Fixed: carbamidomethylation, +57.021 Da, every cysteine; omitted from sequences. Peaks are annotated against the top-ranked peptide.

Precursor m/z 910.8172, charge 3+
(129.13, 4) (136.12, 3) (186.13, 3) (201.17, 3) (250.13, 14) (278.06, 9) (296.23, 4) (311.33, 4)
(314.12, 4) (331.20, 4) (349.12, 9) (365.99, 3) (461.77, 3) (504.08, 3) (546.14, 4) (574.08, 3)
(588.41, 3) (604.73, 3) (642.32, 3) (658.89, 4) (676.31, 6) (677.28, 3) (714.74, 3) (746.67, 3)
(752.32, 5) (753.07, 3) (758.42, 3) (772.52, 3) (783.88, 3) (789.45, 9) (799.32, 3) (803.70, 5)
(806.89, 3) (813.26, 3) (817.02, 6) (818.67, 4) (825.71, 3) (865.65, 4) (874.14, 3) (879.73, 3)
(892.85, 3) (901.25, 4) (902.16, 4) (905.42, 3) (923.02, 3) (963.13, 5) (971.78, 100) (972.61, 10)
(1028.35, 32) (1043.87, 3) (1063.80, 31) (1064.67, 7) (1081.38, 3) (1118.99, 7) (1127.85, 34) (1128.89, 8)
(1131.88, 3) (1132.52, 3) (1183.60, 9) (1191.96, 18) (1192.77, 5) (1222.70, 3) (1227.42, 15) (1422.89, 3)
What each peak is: 753.07 [y13^2], 817.02 [y14^2 +Q], 971.78 [y17^2 +PVL], 1028.35 [y18^2 +L], 1063.80 [y19^2 +A], 1127.85 [y20^2 +Q], 1191.96 [y21^2 +Q], 1227.42 [y22^2 +A], 278.06 [b2 +NY], 349.12 [b3 +A], 676.31 [b6 +QQA], 789.45 [b7 +L], 1222.70 [y11-17], 1183.60 [y21-17^2], 331.20 [b3-18], 250.13 [a2], 136.12 [imm Y], 677.28 [b6+i]
Top hit: NYAQQALPVLQQHYAHAQRLPGAR (highly likely)
Modified residues: none | Monoisotopic mass: 2729.4262 Da | Precursor mass error: +1.3 ppm | Share of listed intensity explained: 64% | Species: Methylorubrum extorquens

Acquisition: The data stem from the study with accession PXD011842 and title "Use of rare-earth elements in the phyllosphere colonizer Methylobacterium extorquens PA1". Organism of origin: Methylorubrum extorquens PA1. The sample: strain: PA1; material: bacterial cells; setting: in planta (Arabidopsis thaliana phyllosphere). Proteins were proteolysed with trypsin. The spectra come from Orbitrap Fusion, and fragmentation was by HCD. The fragment scans are low resolution (about ±0.5 m/z).